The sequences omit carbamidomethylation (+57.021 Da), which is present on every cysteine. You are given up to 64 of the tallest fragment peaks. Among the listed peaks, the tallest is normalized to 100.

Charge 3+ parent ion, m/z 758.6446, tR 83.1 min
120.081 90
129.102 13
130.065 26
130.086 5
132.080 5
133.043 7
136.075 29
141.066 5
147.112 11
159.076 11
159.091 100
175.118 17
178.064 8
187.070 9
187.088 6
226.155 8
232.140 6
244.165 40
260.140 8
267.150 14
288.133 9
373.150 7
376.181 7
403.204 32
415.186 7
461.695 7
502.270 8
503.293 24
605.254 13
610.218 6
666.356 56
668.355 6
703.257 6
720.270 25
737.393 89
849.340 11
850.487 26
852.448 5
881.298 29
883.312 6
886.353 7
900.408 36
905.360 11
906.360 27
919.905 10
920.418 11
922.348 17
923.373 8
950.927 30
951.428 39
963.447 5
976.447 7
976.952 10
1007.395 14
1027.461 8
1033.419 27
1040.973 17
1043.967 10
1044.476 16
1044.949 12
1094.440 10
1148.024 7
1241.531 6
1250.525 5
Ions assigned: Imm-W (159.091), Imm-F (120.081), y7 (906.360), b9 (1033.419), y6 (720.270), y8 (1007.395), a2 (267.150), y5 (605.254), y1-H2O (129.102), b8 (905.360), y1 (147.112), y9 (1094.440), y3 (376.181), y6-NH3 (703.257), y1-NH3 (130.086)
Best candidate: FFTSHN[-17.0265]GMQFSTWDNDNDK, probability 0.45; or FFTSHNGMQ[-17.0265]FSTWDNDNDK, probability 0.20

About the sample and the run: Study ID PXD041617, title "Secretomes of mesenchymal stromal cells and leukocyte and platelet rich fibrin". Derived from Homo sapiens. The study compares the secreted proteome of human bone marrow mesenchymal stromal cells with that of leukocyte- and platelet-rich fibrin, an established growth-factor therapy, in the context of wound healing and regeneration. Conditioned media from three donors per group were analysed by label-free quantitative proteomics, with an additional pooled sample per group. The sample: material: L-PRF conditioned medium; extract: conditioned medium, 3 kDa ultrafiltration. Protein digestion was performed with trypsin. Fragmentation was carried out by HCD, with LTQ Orbitrap Elite as the instrument.